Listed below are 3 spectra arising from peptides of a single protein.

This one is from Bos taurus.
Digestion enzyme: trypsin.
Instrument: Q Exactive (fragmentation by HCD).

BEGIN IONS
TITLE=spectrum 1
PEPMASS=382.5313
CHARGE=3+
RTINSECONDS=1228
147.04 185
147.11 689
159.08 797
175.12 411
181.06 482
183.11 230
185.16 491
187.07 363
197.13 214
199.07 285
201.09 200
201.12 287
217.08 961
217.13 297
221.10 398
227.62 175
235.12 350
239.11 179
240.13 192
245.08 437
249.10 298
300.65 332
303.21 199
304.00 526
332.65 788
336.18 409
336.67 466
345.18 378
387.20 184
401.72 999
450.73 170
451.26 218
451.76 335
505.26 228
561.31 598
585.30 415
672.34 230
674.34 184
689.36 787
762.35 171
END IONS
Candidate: DEVLQEERK
Reliability: almost certain
Fragment annotation:
* 147.11 = y_1
* 217.08 = a_2
* 245.08 = b_2
* 303.21 = y_2
* 336.18 = y_5-H2O++
* 336.67 = y_5-NH3++
* 345.18 = y_5++
* 401.72 = y_6++
* 451.26 = y_7++
* 561.31 = y_4
* 672.34 = y_5-NH3
* 689.36 = y_5

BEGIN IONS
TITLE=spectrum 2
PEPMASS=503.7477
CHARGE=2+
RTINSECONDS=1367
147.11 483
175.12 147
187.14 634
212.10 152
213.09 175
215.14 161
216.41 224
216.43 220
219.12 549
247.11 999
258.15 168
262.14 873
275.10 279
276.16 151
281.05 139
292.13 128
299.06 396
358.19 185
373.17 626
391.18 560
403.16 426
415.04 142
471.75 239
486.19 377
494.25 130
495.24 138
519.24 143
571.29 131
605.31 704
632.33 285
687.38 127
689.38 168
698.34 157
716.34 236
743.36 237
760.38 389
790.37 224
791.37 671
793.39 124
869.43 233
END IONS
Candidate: M(+15.99)VQLNEEK
Reliability: almost certain
Fragment annotation:
* 147.11 = y_1
* 219.12 = a_2
* 247.11 = b_2
* 258.15 = y_2-H2O
* 276.16 = y_2
* 471.75 = parent-CH4SO++
* 495.24 = parent-NH3++
* 519.24 = y_4
* 632.33 = y_5
* 743.36 = y_6-NH3
* 760.38 = y_6

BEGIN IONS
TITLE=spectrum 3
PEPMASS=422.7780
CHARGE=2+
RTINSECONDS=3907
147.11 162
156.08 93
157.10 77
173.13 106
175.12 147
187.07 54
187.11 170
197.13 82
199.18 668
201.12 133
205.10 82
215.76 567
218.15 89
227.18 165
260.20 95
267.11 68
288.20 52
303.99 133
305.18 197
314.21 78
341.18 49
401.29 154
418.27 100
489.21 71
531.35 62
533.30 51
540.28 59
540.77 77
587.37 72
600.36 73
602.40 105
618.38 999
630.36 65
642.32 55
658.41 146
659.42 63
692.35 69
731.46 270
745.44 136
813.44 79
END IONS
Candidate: IISLLSAK
Reliability: almost certain
Fragment annotation:
* 147.11 = y_1
* 199.18 = a_2
* 201.12 = y_2-NH3
* 218.15 = y_2
* 227.18 = b_2
* 305.18 = y_3
* 314.21 = b_3
* 418.27 = y_4
* 531.35 = y_5
* 600.36 = y_6-H2O
* 618.38 = y_6
* 731.46 = y_7

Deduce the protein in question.
Golgin B1 (GOLGB1, A0AAA9SMB5).